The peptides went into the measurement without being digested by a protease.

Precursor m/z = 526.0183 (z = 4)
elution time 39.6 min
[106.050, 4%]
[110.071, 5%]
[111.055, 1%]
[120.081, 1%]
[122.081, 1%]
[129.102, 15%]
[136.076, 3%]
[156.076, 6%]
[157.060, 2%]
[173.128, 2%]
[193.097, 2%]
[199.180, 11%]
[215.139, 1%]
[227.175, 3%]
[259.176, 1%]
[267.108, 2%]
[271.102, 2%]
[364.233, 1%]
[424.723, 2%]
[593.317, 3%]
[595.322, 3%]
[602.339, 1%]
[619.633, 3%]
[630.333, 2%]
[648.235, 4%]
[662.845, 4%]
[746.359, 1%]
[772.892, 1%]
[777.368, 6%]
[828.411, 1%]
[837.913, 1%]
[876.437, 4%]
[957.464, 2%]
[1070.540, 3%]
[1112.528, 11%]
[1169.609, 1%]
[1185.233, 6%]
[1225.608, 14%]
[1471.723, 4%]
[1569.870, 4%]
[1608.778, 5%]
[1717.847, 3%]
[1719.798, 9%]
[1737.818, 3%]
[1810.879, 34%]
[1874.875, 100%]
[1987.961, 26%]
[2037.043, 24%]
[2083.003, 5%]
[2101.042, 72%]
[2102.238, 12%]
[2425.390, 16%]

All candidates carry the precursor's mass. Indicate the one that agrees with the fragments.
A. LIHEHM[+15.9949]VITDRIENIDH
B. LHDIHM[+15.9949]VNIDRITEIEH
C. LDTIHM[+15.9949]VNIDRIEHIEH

Choose A, LIHEHM[+15.9949]VITDRIENIDH. Matched fragment ions of the b and y series: 15 for A, 2 for B and 3 for C.

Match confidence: high, 99%
Fragment assignments: 110.071 is immonium H, 156.076 is y1, 199.180 is a2, 215.139 is internal-IT, 227.175 is b2, 267.108 is internal-HE, 271.102 is y2, 364.233 is b3, 602.339 is a5, 630.333 is b5, 662.845 is y11++, 777.368 is b6, 876.437 is b7, 1112.528 is y9, 1225.608 is y10, 1471.723 is y12, 1608.778 is y13, 1719.798 is y14-H2O, 1737.818 is y14, 1810.879 is y15-CH4SO, 1874.875 is y15, 1987.961 is y16, 2101.042 is parent